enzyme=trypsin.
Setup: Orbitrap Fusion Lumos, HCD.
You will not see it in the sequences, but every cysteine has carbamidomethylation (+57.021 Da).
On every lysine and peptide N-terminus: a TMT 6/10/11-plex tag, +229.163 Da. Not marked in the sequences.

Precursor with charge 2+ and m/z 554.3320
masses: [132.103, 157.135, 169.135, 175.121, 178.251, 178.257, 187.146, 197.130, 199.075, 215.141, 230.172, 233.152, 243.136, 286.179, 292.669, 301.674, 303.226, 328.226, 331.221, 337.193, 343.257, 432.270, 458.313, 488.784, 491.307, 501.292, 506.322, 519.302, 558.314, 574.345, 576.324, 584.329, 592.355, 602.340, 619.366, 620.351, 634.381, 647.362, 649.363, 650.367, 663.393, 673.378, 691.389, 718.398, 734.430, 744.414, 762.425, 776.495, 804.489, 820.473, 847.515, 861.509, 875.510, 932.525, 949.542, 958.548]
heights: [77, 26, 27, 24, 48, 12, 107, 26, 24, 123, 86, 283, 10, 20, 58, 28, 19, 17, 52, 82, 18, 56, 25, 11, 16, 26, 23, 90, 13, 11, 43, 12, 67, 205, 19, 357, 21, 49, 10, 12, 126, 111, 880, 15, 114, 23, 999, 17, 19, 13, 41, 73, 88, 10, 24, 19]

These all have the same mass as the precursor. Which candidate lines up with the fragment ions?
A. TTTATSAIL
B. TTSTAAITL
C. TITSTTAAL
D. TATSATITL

Option: B; peptide: TTSTAAITL. Counting the matched b and y ions gives 3 for A, 9 for B, 2 for C and 5 for D.

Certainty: 0.99
Fragment matches: 132.103: y1 | 215.141: y2-H2O | 230.172: tag ion | 233.152: y2 | 286.179: AIT internal | 303.226: a1 | 328.226: y3-H2O | 331.221: b1 | 432.270: b2 | 491.307: a3 | 501.292: b3-H2O | 519.302: b3 | 592.355: a4 | 602.340: b4-H2O | 620.351: b4 | 663.393: a5 | 673.378: b5-H2O | 691.389: b5 | 734.430: a6 | 744.414: b6-H2O | 762.425: b6 | 847.515: a7 | 875.510: b7 | 958.548: b8-H2O